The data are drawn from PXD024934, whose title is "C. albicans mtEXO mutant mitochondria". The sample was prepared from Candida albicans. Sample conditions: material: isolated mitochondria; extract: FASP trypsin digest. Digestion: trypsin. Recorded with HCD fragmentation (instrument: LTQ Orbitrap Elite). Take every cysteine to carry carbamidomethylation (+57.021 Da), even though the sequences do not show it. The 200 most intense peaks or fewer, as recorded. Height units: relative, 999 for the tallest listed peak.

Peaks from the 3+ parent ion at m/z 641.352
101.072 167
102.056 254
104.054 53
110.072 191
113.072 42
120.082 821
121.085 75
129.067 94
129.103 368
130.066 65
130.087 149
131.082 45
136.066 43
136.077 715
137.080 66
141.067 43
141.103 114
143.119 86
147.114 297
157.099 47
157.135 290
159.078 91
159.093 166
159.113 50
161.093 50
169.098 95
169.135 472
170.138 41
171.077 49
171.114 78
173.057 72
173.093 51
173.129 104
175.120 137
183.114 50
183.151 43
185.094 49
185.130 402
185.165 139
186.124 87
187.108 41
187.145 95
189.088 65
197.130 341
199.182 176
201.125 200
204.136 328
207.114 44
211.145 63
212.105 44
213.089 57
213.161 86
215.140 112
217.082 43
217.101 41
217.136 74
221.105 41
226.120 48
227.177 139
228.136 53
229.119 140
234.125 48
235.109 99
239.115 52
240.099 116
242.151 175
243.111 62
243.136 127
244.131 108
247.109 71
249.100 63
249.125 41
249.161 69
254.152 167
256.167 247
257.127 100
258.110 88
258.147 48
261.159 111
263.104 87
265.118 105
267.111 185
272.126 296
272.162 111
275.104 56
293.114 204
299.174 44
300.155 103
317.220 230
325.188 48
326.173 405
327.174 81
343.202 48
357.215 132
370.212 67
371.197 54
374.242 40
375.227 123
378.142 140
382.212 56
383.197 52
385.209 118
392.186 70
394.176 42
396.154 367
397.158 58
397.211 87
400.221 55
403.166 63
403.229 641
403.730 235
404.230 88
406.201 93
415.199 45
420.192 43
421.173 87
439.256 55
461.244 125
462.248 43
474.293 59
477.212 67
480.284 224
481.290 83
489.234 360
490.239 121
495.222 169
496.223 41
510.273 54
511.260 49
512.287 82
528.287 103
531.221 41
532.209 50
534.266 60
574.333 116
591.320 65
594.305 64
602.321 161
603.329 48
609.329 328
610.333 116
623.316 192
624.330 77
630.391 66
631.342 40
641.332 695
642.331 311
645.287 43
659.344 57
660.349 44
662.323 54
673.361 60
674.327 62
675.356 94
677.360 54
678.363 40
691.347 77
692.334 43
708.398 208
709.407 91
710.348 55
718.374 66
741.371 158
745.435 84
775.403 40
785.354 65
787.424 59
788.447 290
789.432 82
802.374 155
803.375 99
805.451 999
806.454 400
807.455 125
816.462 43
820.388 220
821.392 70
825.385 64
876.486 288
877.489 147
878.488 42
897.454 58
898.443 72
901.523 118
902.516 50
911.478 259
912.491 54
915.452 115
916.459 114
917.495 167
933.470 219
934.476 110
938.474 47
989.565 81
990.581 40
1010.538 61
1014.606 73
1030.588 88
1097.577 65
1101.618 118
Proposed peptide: GTLQQYELLAPVEYLGK, 99%
Theoretical neutral mass: 1921.0197 Da
Bond coverage: 15 of 16
Protein match: Golgi to ER traffic protein 4 (CAALFM_C502210WA, A0A1D8PND7)
Organism: Candida albicans
Peak labels:
147.114,y1+
204.136,y2+
317.220,y3+
159.113,y3++
480.284,y4+
609.329,y5+
708.398,y6+
805.451,y7+
403.229,y7++
876.486,y8+
989.565,y9+
159.078,b2+
272.162,b3+
400.221,b4+
528.287,b5+
691.347,b6+
820.388,b7+
933.470,b8+
129.103,y1-H2O+
130.087,y1-NH3+
186.124,y2-H2O+
187.108,y2-NH3+
591.320,y5-H2O+
141.067,b2-H2O+
254.152,b3-H2O+
382.212,b4-H2O+
383.197,b4-NH3+
510.273,b5-H2O+
511.260,b5-NH3+
802.374,b7-H2O+
131.082,a2+
325.188,internal-TLQ-H2O
326.173,internal-PVE
343.202,internal-TLQ
370.212,internal-LQQ
392.186,internal-VEY
397.211,internal-APVE
403.166,internal-QYE-H2O
406.201,internal-YEL
420.192,internal-QQY
421.173,internal-QYE
489.234,internal-PVEY
602.321,internal-PVEYL
659.344,internal-PVEYLG
101.072,imm(Q)
102.056,imm(E)
136.077,imm(Y)
137.080,imm(Y) isotope
327.174,internal-PVE isotope
403.730,y7++ isotope
404.230,y7++ 2nd isotope
481.290,y4+ isotope
490.239,internal-PVEY isotope
603.329,internal-PVEYL isotope
610.333,y5+ isotope
660.349,internal-PVEYLG isotope
709.407,y6+ isotope
803.375,b7-H2O+ isotope
806.454,y7+ isotope
807.455,y7+ 2nd isotope
821.392,b7+ isotope
877.489,y8+ isotope
878.488,y8+ 2nd isotope
934.476,b8+ isotope